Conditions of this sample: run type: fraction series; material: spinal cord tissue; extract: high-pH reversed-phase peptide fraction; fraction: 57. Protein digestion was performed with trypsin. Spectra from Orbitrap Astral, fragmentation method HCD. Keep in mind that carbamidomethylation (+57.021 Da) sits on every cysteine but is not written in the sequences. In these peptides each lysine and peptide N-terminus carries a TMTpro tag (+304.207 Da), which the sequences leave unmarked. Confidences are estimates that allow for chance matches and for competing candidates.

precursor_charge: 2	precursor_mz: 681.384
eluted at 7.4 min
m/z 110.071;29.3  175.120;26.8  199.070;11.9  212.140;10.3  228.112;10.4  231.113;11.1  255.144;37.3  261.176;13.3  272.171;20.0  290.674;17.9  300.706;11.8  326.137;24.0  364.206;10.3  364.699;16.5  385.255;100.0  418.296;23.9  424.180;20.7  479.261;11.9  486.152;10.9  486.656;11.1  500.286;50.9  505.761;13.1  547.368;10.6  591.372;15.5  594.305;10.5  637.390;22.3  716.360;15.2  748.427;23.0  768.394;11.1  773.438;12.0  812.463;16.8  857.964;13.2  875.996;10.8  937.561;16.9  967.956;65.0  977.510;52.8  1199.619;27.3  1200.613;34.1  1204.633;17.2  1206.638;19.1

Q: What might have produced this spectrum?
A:
1) IIDTDDLPR - near certain

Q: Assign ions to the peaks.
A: 175.120 [y1+] | 255.144 [y2-NH3+] | 272.171 [y2+] | 385.255 [y3+] | 418.296 [b1+] | 500.286 [y4+] | 716.360 [y6+] | 977.510 [b6+]

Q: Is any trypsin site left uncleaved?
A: The peptide contains none.